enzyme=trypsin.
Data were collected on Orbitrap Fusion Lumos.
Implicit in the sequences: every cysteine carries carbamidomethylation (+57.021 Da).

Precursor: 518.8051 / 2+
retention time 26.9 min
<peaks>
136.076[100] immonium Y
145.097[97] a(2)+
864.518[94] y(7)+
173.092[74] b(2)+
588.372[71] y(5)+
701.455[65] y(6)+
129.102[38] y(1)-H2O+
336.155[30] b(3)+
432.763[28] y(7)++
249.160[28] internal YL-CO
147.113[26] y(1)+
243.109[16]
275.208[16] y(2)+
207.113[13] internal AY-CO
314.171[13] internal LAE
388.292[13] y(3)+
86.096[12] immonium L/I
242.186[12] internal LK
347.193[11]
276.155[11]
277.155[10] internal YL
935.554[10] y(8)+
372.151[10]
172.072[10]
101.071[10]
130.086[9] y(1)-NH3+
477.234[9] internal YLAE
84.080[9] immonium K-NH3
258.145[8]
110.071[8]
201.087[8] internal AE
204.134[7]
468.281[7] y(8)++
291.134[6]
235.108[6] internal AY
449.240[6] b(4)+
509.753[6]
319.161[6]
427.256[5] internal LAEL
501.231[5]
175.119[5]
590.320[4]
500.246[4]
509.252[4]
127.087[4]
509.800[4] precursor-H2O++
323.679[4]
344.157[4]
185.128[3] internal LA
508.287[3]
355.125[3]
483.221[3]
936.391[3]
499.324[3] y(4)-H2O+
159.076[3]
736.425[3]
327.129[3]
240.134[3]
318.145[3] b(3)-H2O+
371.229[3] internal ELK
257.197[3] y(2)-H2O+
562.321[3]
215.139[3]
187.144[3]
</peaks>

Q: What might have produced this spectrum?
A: TAYLAELKK
Estimated confidence: 99%

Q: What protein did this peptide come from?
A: Uncharacterized protein (CUC04_01025, A0A2G9IEW5), residues 220 to 228; number of other genes with the same peptide: 13.

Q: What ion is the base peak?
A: The peak at m/z 136.076 belongs to immonium Y, i.e. the immonium ion of tyrosine.

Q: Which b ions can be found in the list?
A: b2, b3 and b4.